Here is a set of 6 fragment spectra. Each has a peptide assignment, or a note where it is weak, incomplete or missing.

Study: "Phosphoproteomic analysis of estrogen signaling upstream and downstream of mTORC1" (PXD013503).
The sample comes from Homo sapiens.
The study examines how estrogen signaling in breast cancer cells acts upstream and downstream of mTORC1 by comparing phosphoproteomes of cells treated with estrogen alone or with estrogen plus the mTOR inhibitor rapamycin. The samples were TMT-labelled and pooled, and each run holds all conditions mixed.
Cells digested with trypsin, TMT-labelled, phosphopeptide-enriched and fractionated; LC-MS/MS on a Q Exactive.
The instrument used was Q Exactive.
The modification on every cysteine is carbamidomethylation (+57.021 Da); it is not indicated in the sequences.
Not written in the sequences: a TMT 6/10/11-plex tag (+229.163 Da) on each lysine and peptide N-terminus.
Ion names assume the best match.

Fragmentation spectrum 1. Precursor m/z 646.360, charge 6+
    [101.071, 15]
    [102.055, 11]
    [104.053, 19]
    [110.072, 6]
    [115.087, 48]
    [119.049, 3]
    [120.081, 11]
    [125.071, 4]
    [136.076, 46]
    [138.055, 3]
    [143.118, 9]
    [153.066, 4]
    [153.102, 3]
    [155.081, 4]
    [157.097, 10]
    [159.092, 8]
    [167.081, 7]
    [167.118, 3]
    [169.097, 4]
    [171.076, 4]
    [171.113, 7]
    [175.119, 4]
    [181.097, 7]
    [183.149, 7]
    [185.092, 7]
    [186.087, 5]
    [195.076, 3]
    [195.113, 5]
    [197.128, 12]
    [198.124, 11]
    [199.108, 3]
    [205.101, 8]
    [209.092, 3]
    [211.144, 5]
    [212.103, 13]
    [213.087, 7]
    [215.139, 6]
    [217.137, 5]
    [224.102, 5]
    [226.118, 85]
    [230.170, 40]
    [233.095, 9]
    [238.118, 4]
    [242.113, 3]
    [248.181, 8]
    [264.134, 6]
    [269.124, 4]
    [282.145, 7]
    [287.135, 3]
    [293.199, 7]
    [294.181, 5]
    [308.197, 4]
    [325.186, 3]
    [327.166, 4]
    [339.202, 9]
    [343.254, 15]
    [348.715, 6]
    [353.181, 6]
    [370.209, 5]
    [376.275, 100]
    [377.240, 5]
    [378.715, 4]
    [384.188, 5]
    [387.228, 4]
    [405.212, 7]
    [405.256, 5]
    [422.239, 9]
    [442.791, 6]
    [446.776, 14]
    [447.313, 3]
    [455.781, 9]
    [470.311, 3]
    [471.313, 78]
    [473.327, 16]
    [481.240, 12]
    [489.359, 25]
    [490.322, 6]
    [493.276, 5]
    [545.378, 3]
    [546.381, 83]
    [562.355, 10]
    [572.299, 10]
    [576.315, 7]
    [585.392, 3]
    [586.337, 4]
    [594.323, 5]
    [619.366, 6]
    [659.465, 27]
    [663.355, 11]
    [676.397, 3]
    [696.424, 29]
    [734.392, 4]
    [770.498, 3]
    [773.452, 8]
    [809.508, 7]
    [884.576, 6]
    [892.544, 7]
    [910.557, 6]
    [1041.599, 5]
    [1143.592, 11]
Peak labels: -
ID: unidentified

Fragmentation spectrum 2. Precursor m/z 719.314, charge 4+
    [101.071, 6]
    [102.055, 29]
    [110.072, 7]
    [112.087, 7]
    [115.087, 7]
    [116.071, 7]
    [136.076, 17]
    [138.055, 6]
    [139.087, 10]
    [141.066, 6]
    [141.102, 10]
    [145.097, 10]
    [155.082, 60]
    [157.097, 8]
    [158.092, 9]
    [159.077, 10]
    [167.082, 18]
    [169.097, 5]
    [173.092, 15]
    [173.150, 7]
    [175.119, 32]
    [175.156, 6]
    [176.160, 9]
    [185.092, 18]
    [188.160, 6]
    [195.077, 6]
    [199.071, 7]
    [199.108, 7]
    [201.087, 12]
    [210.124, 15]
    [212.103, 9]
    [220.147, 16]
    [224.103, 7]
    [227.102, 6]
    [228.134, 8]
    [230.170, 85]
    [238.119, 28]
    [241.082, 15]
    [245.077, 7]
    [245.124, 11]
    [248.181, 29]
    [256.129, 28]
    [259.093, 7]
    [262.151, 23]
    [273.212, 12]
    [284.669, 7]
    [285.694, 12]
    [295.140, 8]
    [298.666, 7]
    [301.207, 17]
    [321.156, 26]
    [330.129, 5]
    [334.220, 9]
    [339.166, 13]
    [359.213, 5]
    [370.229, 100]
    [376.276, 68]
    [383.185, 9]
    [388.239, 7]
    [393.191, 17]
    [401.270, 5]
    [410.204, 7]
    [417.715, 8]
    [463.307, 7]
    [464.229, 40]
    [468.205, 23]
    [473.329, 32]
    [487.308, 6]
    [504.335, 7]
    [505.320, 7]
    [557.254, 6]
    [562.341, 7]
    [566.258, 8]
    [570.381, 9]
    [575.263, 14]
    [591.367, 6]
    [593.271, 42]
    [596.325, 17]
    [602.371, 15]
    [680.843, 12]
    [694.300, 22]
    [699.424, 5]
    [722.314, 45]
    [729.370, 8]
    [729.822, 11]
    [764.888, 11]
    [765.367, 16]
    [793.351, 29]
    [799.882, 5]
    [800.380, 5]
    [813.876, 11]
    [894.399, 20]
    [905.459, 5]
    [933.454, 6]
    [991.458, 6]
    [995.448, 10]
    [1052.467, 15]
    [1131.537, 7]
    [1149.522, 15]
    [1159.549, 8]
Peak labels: {"175.12": "y1 +R", "262.15": "y2 +S", "393.19": "y3 +M", "464.23": "y4 +A", "593.27": "y5 +E", "722.31": "y6 +E", "793.35": "y7 +A", "894.40": "y8 +T", "995.45": "y9 +T", "1052.47": "y10 +G", "1149.52": "y11 +P", "575.26": "y11++", "301.21": "b1 +A", "468.21": "b2 +S(ph)", "694.30": "b4 +PE", "158.09": "y1-NH3", "245.12": "y2-NH3", "224.10": "y4-NH3++", "566.26": "y11-H2O++", "370.23": "b2-H3PO4", "596.33": "b4-H3PO4", "813.88": "b13-H3PO4++", "273.21": "a1", "238.12": "int(PGT-H2O)", "256.13": "int(PGT)", "330.13": "int(AEE)", "557.25": "int(PGTTAE)", "101.07": "imm(Q)", "102.06": "imm(E)", "112.09": "imm(R-NH3)", "230.17": "intact tag"}
ID: AS(ph)PEPQRENAS(ph)PAPGTTAEEAMSR via the M+1 peak - very strong, 98%
Chemical formula: C108[13C]4H184N33[15N]O48P2S | Monoisotopic mass: 2872.2303 Da | Organism: Homo sapiens

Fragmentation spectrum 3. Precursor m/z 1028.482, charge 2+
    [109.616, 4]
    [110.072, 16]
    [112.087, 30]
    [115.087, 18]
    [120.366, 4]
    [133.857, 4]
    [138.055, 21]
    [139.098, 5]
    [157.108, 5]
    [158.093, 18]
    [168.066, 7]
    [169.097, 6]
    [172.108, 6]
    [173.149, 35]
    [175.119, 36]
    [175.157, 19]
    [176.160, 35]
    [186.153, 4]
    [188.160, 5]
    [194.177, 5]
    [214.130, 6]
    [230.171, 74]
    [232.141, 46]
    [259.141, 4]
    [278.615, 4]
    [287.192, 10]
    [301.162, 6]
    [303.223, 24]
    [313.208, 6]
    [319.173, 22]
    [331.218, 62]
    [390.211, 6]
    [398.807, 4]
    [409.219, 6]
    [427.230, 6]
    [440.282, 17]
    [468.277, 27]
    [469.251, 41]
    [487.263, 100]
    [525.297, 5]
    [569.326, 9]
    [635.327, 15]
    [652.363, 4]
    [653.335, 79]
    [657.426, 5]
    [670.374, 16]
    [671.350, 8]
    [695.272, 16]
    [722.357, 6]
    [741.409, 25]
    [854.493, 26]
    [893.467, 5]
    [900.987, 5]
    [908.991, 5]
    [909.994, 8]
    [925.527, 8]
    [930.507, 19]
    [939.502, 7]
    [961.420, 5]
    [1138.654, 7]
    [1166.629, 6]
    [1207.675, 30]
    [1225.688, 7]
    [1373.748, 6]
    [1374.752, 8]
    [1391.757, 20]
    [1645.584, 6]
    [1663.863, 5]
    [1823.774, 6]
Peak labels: {"175.12": "y1 +R", "232.14": "y2 +G", "319.17": "y3 +S", "390.21": "y4 +A", "487.26": "y5 +P", "331.22": "b1 +T", "468.28": "b2 +H", "569.33": "b3 +T", "670.37": "b4 +T", "741.41": "b5 +A", "854.49": "b6 +L", "925.53": "b7 +A", "1138.65": "b9 +GR", "653.34": "b10++ +S(ph)", "157.11": "y1-H2O", "158.09": "y1-NH3", "214.13": "y2-H2O", "301.16": "y3-H2O", "469.25": "y5-H2O", "652.36": "b4-H2O", "1207.68": "b10-H3PO4", "303.22": "a1", "440.28": "a2", "169.10": "int(PA)", "110.07": "imm(H)", "112.09": "imm(R-NH3)", "230.17": "intact tag"}
ID: THTTALAGRS(ph)PS(ph)PASGR - strong, 90% or THTTALAGRSPS(ph)PAS(ph)GR - very weak, 5%
Chemical formula: C76[13C]4H137N26[15N]O32P2 | Monoisotopic mass: 2054.9503 Da | Organism: Homo sapiens

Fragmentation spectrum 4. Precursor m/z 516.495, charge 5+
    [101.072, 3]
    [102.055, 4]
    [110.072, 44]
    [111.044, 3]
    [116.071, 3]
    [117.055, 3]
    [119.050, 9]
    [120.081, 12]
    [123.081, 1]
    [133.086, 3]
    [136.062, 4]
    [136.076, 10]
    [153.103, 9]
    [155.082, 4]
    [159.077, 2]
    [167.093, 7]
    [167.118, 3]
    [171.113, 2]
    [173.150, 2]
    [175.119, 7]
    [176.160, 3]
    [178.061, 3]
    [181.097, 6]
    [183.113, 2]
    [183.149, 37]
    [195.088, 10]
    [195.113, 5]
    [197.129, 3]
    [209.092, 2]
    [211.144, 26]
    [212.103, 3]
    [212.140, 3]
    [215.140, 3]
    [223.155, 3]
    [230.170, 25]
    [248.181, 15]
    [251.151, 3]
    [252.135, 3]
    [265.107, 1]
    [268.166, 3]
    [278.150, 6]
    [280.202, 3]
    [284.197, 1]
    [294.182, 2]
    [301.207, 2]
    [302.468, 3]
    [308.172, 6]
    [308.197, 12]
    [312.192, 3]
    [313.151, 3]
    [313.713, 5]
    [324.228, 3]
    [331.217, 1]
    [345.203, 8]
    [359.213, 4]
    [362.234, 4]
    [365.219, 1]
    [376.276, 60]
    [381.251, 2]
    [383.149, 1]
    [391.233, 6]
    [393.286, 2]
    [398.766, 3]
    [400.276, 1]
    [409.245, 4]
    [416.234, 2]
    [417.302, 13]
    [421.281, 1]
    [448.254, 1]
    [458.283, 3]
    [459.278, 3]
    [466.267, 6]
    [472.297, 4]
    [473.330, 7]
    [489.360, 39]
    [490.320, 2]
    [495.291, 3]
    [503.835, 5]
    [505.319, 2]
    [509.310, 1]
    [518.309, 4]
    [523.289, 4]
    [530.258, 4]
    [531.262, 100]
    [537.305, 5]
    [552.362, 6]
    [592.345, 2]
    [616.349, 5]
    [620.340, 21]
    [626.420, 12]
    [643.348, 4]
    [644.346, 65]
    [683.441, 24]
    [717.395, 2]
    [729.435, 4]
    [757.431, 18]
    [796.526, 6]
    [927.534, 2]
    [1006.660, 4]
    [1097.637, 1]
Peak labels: -
ID: no confident match

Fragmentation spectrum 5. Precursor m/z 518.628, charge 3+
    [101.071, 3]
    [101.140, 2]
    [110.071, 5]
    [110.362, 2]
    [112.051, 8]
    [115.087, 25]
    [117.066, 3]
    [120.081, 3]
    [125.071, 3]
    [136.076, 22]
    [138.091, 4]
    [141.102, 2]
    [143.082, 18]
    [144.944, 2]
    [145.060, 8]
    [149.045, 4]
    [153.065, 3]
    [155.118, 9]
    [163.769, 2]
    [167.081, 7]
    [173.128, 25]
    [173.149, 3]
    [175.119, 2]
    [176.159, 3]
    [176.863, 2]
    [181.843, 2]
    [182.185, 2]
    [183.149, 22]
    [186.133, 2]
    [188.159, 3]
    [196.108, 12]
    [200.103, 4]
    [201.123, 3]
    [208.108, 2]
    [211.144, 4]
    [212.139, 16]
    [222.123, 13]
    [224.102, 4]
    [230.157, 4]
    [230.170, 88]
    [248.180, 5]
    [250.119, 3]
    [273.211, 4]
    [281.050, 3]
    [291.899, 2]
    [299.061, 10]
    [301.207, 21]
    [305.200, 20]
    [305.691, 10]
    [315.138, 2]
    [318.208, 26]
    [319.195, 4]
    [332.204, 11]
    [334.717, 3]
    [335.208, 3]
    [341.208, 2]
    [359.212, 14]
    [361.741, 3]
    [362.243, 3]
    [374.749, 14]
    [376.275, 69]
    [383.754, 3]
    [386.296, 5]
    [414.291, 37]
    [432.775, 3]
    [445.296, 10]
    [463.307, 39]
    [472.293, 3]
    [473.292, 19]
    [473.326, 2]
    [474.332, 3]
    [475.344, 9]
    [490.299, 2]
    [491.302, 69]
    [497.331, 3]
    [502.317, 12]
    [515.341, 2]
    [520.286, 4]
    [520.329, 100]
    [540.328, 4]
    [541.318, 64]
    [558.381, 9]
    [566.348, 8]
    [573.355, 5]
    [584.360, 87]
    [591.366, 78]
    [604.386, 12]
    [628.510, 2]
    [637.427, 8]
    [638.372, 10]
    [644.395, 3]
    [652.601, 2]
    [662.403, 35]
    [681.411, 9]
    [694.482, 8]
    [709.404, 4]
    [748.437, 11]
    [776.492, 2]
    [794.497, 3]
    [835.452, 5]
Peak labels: {"376.28": "y1 +K", "463.31": "y2 +S", "520.33": "y3 +G", "591.37": "y4 +A", "662.40": "y5 +A", "301.21": "b1 +A", "414.29": "b2 +I", "515.34": "b3 +T", "445.30": "y2-H2O", "502.32": "y3-H2O", "573.36": "y4-H2O", "644.40": "y5-H2O", "497.33": "b3-H2O", "584.36": "b4-H3PO4", "681.41": "b5-H3PO4", "794.50": "b6-H3PO4", "273.21": "a1", "386.30": "a2", "115.09": "int(AA-CO)", "117.07": "int(GS-CO)", "143.08": "int(AA)", "145.06": "int(GS)", "183.15": "int(PL-CO)", "200.10": "int(AAG)", "211.14": "int(PL)", "230.17": "intact tag"}
ID: AITS(ph)PLAAGSK - very strong, 98%
Chemical formula: C60[13C]8H119N14[15N]2O22P | Monoisotopic mass: 1552.8632 Da | Organism: Homo sapiens

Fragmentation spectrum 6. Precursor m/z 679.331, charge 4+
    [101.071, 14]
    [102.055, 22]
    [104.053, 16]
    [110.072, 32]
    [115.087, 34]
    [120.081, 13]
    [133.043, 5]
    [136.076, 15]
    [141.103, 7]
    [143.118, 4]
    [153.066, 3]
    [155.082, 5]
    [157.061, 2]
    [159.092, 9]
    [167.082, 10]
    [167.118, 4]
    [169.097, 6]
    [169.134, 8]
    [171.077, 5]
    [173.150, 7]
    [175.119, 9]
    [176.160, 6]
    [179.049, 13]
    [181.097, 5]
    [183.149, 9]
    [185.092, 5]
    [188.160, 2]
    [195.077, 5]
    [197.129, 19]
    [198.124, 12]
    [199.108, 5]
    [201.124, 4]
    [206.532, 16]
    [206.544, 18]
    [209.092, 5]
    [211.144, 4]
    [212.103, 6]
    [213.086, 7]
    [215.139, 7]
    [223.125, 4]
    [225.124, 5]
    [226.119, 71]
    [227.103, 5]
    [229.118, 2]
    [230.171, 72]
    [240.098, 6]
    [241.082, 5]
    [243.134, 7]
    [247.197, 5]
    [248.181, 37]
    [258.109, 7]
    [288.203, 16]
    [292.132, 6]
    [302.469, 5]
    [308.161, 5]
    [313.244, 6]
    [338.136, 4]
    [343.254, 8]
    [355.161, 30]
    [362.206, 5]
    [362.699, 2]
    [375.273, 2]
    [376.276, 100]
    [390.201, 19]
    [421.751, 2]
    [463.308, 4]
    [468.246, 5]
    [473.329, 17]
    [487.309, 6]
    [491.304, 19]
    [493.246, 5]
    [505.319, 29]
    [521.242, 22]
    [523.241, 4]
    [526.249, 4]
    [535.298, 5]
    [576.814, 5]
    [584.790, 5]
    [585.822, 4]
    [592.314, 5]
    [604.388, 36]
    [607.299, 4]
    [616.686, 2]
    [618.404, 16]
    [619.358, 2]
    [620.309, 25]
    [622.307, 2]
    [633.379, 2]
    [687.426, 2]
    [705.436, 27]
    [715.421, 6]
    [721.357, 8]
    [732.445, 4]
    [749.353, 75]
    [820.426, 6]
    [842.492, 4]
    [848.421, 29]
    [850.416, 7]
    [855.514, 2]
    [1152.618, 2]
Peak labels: -
ID: no confident match